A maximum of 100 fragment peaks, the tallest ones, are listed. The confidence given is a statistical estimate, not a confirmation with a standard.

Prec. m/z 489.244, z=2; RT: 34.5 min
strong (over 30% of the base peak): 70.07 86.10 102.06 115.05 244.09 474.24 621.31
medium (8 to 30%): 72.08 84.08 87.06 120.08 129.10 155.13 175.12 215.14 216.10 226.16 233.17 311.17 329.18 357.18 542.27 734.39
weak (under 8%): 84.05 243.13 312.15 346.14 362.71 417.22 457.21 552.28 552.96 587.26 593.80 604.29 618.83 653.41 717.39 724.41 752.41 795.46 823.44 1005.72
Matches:
1. GGELFGNQR (99%)
Modifications: none | Formula: C41H64N14O14 | Share of listed intensity explained: 76% | Backbone bonds with an ion: 6 of 8 | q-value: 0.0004 | Precursor neutral mass: 976.473 Da
Peaks accounted for: [(84.05, "imm(E-H2O)"), (86.10, "imm(L/I)"), (87.06, "a2"), (102.06, "imm(E)"), (115.05, "b2"), (120.08, "imm(F)"), (175.12, "y1"), (215.14, "internal EL-CO"), (216.10, "a3"), (243.13, "internal EL"), (244.09, "b3"), (329.18, "a4"), (357.18, "b4"), (417.22, "y3"), (457.21, "y4-NH3"), (474.24, "y4"), (604.29, "y5-NH3"), (621.31, "y5"), (734.39, "y6")]

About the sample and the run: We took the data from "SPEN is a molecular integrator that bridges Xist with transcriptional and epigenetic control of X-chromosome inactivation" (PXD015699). Organism of origin: Mus musculus. Experimental condition: material: nuclear extract; extract: GFP-trap immunoprecipitate. Proteins were cut into peptides with trypsin. Setup: Q Exactive HF-X, HCD.